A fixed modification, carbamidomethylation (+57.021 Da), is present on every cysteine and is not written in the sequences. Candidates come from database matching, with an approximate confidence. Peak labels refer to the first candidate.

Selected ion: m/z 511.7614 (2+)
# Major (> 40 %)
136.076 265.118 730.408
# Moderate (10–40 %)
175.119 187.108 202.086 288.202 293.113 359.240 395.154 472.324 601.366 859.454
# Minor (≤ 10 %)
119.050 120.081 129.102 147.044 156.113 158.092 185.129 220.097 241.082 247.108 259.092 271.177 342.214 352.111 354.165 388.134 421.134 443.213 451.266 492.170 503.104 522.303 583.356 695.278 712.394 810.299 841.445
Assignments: immonium Y = 136.076, y1-NH3 = 158.092, y1 = 175.119, internal EE-H2O = 241.082, internal EE = 259.092, a2 = 265.118, b2 = 293.113, y5-H2O = 583.356, y5 = 601.366, y6-H2O = 712.394, y6 = 730.408, y7-H2O = 841.445, y7 = 859.454
Peptide: YEEVLDVR - secure
Elemental formula: C45H71N11O16; Calculated monoisotopic mass: 1021.5080 Da; Precursor error: +0.2 ppm; Matched intensity: 62%; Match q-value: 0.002; Neutral mass: 1021.508 Da; Order not fixed by the main ion series: V4-V7

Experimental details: The specimen is from Arabidopsis thaliana. The sample: material: seedlings, 3 days old; strain: Col-0; genotype: pACTIN2::FLAG-eL18y transgenic; extract: anti-FLAG immunoprecipitate; method: in-gel digest, nanoLC-MS/MS Q Exactive. Cleavage enzyme: trypsin. The experiment used HCD for fragmentation.